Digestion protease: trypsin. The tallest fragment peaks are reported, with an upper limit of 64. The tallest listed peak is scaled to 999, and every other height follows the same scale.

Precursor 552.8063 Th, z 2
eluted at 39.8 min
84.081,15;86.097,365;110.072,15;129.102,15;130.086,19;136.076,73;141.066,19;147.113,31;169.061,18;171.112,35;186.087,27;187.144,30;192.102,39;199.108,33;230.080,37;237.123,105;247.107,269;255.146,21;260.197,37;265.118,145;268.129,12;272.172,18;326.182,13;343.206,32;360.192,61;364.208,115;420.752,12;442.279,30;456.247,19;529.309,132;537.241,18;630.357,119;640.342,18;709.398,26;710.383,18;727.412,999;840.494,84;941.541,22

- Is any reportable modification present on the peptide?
  No, there is none to report.

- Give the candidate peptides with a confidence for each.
  * YTIPTSVAPR (confident, 99%)

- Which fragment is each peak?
  y7 727.412 | Imm-L/I 86.097 | b2-H2O 247.107 | b2 265.118 | y5 529.309 | y6 630.357 | y7^2 364.208 | a2 237.123 | y8 840.494 | Imm-Y 136.076 | b3-H2O 360.192 | int. VA 171.112 | int. PT 199.108 | y3 343.206 | y4 442.279 | y7-H2O 709.398 | y9 941.541 | y2-NH3 255.146 | int. PTSVA 456.247 | y2 272.172 | y7-NH3 710.383 | y3-NH3 326.182 | y8^2 420.752

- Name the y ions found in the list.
  y2, y3, y4, y5, y6, y7, y8 and y9.

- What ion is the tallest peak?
  The ion y7 accounts for m/z 727.412: the last 7 residues (PTSVAPR), charge 1+.